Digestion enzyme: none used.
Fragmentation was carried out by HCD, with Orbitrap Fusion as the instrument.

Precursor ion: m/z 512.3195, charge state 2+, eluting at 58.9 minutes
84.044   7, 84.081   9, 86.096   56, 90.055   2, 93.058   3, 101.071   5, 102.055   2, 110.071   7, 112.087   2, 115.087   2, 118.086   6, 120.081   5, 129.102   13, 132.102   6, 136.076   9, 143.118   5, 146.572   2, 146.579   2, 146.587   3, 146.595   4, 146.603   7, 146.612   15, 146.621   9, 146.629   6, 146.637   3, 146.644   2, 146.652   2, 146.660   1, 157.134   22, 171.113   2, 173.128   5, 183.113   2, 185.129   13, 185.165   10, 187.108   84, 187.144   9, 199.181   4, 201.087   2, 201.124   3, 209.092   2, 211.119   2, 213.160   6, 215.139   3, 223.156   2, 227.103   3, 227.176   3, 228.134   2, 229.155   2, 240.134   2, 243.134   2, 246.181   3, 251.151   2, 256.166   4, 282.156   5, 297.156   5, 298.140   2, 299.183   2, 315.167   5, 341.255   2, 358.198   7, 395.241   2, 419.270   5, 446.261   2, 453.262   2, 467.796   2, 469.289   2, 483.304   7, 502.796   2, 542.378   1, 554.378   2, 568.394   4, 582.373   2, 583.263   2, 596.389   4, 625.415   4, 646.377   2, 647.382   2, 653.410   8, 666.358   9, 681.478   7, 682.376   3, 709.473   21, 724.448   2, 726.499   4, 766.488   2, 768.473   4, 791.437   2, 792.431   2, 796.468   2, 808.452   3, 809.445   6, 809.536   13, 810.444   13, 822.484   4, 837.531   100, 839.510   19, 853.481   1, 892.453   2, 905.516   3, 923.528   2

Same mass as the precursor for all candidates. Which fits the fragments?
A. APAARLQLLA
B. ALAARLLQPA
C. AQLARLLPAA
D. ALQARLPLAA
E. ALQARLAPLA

Chosen: B (ALAARLLQPA).

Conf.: 99%
Labelled peaks:
837.53: b8
187.11: y2
86.10: immonium L/I
157.13: a2
709.47: b7
839.51: y8
185.13: b2
809.54: a8
483.30: b5
84.04: immonium Q-NH3
681.48: a7
101.07: immonium Q
419.27: b8++
315.17: y3
297.16: y3-H2O
199.18: internal LL-CO
768.47: y7
596.39: b6
568.39: a6
256.17: b3
822.48: y8-NH3
227.18: internal LL
298.14: y3-NH3
112.09: immonium R-NH3
90.06: y1
299.18: internal AAR
467.80: b9++
Looks chimeric with: VLYSIAEKV, 2+, precursor 511.30. Ions: y1 118.09, b2 213.16, y2 246.18, y4 446.26, y6 646.38, b6 647.38, y7 809.45